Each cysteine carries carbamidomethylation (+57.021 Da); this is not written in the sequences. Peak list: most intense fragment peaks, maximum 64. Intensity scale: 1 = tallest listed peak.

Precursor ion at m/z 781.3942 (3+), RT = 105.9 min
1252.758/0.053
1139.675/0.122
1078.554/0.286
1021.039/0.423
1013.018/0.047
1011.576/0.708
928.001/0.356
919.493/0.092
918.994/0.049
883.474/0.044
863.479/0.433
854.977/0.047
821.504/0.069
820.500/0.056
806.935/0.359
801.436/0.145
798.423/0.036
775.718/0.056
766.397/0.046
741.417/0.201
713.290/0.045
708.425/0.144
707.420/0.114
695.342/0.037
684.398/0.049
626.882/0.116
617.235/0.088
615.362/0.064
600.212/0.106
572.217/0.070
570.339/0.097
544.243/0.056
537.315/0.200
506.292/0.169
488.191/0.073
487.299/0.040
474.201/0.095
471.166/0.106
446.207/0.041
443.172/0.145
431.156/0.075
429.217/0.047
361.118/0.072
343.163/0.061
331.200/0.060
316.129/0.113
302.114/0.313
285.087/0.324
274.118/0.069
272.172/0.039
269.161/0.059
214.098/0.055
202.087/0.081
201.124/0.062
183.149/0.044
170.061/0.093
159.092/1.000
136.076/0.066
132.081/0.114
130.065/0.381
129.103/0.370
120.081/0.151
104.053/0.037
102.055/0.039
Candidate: WDWELMNDIKPIWQRPSK [0.99]
PTMs: none; Formula: C109H160N28O28S; Matched intensity: 70%; Cleavages seen: 14 of 17; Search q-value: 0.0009; Species: Mus musculus
Labelled peaks: imm(E) at 102.055; imm(M) at 104.053; y1-H2O+ at 129.103; imm(W) at 159.092; a2+ at 274.118; b2+ at 302.114; internal WE at 316.129; y3+ at 331.200; internal NDI at 343.163; internal MND at 361.118; internal WEL at 429.217; internal DWE at 431.156; internal LMND at 474.201; y4+ at 487.299; b3+ at 488.191; y8++ at 506.292; internal DWEL at 544.243; y9++ at 570.339; y5+ at 615.362; b4+ at 617.235; y10++ at 626.882; y11++ at 684.398; y12++ at 741.417; precursor-NH3+++ at 775.718; y13-NH3++ at 798.423; y6+ at 801.436; y13++ at 806.935; y14++ at 863.479; y15-H2O++ at 918.994; y15-NH3++ at 919.493; y15++ at 928.001; y8+ at 1011.576; y16++ at 1021.039; y17++ at 1078.554; y9+ at 1139.675; y10+ at 1252.758

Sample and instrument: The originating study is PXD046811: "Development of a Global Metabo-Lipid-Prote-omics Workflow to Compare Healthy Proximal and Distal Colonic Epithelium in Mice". Source organism: Mus musculus. Conditions of this sample: genotype: wild type; health: healthy. Peptides were generated by digestion with trypsin. Tandem mass spectra were obtained on Q Exactive HF-X by means of HCD fragmentation.